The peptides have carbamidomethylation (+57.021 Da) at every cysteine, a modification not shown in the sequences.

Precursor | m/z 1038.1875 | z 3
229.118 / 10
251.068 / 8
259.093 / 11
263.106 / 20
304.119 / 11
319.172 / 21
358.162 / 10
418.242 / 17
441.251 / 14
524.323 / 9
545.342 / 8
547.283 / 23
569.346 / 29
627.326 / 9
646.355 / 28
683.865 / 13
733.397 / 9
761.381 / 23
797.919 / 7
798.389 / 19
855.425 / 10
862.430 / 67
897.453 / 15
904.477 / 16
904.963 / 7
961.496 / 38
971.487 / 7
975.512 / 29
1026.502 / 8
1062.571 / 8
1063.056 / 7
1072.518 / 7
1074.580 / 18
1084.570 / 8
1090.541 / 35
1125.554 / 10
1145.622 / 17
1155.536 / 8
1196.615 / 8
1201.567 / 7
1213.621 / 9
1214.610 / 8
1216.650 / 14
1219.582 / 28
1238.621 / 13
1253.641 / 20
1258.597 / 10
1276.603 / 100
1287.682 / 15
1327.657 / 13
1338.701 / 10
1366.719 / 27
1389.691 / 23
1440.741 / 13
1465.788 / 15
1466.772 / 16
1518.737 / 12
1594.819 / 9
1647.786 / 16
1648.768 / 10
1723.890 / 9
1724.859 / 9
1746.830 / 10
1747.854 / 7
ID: KPPFVPGLECAGIVEELGEEVTDVEVGSR (0.99)
Modifications: only the fixed ones
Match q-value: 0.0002
Neutral mass: 3111.541 Da
Ion assignments: 229.118 = internal VE; 259.093 = internal EE; 319.172 = y3; 358.162 = internal VEE; 418.242 = y4; 441.251 = internal PPFV; 547.283 = y5; 569.346 = b5; 627.326 = b12++; 646.355 = y6; 683.865 = b13++; 733.397 = b14++; 761.381 = y7; 797.919 = b15++; 862.430 = y8; 961.496 = y9; 1072.518 = y10-H2O; 1090.541 = y10; 1196.615 = b11; 1201.567 = y11-H2O; 1219.582 = y11; 1253.641 = b12; 1258.597 = y12-H2O; 1276.603 = y12; 1366.719 = b13; 1389.691 = y13; 1465.788 = b14; 1518.737 = y14; 1594.819 = b15; 1647.786 = y15; 1723.890 = b16; 1746.830 = y16
Likely interfering peptide: ILTVEDHYIEGGIGETVAAAVAEETGITVR, charge 3, m/z 1038.53; its peaks: 545.342 = y5; 904.477 = y8; 971.487 = b8; 975.512 = y9; 1074.580 = y10; 1084.570 = b9; 1145.622 = y11; 1216.650 = y12; 1327.657 = b12; 1440.741 = b13

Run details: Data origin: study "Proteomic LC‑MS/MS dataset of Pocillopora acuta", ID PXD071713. Source organism: Pocillopora acuta. The sample: material: whole larvae (pool of 10); time: planula larva. Digestion protease: trypsin. Acquisition details: instrument Q Exactive HF, fragmentation HCD.